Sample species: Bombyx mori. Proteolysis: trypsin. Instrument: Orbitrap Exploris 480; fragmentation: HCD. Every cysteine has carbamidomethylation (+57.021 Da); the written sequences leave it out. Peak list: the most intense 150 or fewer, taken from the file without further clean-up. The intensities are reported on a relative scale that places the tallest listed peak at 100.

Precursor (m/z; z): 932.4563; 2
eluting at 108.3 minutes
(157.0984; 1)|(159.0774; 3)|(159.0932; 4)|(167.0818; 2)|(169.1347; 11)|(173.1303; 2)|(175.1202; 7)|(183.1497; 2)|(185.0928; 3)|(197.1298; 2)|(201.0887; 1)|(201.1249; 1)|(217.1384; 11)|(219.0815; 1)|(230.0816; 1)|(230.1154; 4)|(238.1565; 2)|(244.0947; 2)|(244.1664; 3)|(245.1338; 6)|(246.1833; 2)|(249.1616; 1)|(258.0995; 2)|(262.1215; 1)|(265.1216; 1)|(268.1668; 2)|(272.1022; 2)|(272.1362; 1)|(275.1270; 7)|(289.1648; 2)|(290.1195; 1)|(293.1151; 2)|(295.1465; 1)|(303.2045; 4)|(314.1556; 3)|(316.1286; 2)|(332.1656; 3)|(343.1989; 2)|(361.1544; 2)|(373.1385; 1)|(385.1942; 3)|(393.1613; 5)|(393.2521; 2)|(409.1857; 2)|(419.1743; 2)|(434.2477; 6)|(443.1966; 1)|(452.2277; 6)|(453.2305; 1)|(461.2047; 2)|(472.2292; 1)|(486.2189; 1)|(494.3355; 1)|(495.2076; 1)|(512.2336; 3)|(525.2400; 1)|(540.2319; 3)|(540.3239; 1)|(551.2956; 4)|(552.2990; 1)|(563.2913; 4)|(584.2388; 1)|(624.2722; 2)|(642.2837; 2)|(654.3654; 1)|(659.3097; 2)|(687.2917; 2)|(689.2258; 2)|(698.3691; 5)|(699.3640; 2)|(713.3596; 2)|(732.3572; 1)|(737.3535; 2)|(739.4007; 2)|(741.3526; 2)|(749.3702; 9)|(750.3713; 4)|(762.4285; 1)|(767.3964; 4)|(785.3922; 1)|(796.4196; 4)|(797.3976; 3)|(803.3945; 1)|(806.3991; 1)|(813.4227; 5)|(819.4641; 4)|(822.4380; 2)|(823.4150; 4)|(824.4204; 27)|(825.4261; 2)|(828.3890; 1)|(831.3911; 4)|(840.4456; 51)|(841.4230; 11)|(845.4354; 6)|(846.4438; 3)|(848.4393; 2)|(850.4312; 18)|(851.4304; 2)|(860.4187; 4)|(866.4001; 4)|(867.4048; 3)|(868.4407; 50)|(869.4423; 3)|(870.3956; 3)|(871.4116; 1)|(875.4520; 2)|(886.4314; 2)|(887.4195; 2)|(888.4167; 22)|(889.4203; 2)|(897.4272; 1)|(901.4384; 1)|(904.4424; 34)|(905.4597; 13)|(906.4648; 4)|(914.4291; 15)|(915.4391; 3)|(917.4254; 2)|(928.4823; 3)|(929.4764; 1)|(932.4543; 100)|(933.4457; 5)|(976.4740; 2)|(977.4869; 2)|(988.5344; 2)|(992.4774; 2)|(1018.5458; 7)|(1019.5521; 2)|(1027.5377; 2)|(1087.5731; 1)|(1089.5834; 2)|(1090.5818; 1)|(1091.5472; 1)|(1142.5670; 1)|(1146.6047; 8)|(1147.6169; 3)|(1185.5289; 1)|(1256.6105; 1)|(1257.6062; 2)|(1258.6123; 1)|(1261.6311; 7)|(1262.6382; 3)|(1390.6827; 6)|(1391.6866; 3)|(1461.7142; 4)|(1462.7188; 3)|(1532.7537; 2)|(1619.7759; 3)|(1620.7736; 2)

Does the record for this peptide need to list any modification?
No.

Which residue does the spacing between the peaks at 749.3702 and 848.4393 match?
It works out to 99.0691, which fits valine (V) (residue mass 99.0684).

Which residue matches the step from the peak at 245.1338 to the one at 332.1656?
Difference 87.0318, in line with serine (S) (residue mass 87.0320).

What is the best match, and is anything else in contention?
LMSAAEDGALGVWEMGVK, 0.99

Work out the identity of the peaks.
159.0932 imm W, 217.1384 a2+, 230.1154 internal-SAA, 244.0947 internal-DGA, 245.1338 b2+, 246.1833 y2+, 290.1195 internal-MSA, 303.2045 y3+, 314.1556 b3-H2O+, 332.1656 b3+, 361.1544 internal-MSAA, 373.1385 internal-AEDG, 385.1942 b4-H2O+, 434.2477 y4+, 563.2913 y5+, 749.3702 y6+, 750.3713 y6+ isotope, 848.4393 y7+, 905.4597 y8+, 906.4648 y8+ isotope, 932.4543 precursor++, 1018.5458 y9+, 1019.5521 y9+ isotope, 1089.5834 y10+, 1090.5818 y10+ isotope, 1146.6047 y11+, 1147.6169 y11+ isotope, 1261.6311 y12+, 1262.6382 y12+ isotope, 1390.6827 y13+, 1391.6866 y13+ isotope, 1461.7142 y14+, 1462.7188 y14+ isotope, 1532.7537 y15+, 1619.7759 y16+, 1620.7736 y16+ isotope

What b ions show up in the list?
b2 and b3.